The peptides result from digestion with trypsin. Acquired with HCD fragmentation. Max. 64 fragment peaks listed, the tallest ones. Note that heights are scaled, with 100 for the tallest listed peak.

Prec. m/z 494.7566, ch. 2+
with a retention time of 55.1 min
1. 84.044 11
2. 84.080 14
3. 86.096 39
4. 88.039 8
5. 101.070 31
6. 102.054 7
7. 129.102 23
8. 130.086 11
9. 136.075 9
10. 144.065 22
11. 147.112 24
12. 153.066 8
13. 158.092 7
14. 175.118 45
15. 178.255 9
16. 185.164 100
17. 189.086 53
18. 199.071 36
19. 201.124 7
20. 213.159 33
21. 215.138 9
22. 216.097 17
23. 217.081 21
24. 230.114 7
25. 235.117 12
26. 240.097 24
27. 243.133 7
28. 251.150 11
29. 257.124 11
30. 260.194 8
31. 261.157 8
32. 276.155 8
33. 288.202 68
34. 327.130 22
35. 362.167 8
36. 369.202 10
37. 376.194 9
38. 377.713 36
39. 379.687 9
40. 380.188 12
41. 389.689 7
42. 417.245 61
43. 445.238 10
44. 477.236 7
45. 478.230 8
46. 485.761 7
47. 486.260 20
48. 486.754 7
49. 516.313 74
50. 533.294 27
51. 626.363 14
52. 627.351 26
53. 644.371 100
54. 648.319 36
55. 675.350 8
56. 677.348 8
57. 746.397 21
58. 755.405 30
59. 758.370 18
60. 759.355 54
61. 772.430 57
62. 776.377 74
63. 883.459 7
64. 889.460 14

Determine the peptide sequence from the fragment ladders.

The 2+ precursor ion, m/z 494.7566, has neutral mass 987.499 Da.

y series (read from the C-terminus; start 19.018, water plus a proton):
y1 175.118: +156.100 = R
y2 288.202: +113.084 = L/I
y3 417.245: +129.043 = E
y4 516.313: +99.068 = V
y5 644.371: +128.058 = Q
y6 772.430: +128.059 = Q
Interval from the last y ion to the full peptide (MH+): 216.08 = possibly C + L/I, or D + T, or E + S

Partial sequence: <216.08>QQVELR. L is written for L/I.

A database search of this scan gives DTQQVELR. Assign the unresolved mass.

216.08 Da is DT, whose residues add up to 216.075.
Its calculated mass is 987.499 Da, and the precursor gives 987.499.

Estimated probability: 0.99
Peak assignments: 644.371 y(5); 516.313 y(4); 288.202 y(2); 417.245 y(3); 772.430 y(6); 189.086 a(2); 175.118 y(1); 86.096 Imm-L/I; 377.713 y(6)-H2O++; 199.071 b(2)-H2O; 101.070 Imm-Q; 755.405 y(6)-NH3; 627.351 y(5)-NH3; 327.130 b(3)-H2O; 217.081 b(2); 626.363 y(5)-H2O; 257.124 int QQ; 84.044 Imm-E-H2O; 215.138 int EL-CO; 88.039 a(1); 158.092 y(1)-NH3; 102.054 Imm-E; 230.114 int TQ; 243.133 int EL
Probably co-isolated: VLQDSGLEK, charge 2, m/z 494.77; its peaks: 147.112 y(1); 213.159 b(2); 276.155 y(2); 533.294 y(5); 648.319 y(6); 776.377 y(7); 889.460 y(8)